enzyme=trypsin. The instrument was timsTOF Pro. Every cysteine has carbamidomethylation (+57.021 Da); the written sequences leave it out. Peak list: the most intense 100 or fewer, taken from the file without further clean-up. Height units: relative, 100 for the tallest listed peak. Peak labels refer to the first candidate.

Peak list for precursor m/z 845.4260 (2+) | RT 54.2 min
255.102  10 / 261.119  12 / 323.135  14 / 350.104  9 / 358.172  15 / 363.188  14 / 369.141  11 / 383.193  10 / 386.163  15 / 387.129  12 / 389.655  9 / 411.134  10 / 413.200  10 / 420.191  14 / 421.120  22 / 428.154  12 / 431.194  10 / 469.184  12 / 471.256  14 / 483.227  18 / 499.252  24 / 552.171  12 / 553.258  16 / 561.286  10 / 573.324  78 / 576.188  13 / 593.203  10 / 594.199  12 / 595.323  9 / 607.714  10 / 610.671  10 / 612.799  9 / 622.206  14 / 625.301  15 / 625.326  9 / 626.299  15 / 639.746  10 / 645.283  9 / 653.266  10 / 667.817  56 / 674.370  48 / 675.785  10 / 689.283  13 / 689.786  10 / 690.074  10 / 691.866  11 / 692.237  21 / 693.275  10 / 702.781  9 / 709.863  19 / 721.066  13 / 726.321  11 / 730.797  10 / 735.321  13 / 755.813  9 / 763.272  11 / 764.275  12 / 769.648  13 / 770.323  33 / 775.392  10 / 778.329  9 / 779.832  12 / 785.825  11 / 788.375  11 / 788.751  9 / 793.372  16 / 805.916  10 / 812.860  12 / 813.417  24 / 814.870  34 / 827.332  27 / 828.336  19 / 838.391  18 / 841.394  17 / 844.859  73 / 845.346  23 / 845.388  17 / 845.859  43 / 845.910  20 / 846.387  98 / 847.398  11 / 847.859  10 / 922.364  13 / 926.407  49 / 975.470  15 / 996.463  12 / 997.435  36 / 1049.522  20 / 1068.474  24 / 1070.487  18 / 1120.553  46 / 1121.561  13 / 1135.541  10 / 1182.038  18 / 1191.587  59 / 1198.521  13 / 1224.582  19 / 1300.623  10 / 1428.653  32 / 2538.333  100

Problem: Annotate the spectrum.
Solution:
- 358.172: a_4
- 363.188: y_3
- 369.141: b_4-NH3
- 386.163: b_4
- 471.256: a_5
- 499.252: b_5
- 553.258: b_6-NH3
- 573.324: y_5
- 674.370: y_6
- 709.863: y_13²⁺
- 813.417: precursor-CH4SO²⁺
- 1049.522: y_9
- 1120.553: y_10
- 1121.561: y_10+i
- 1191.587: y_11

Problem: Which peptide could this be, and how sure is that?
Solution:
* AAENIAAM(+15.99)DLTPITDK [near certain, 99%]

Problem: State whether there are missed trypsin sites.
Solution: Missed sites: 0.

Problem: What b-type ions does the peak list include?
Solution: b4 and b5.

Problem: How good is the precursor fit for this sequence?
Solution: Expected m/z 845.4218; deviation +4.9 ppm.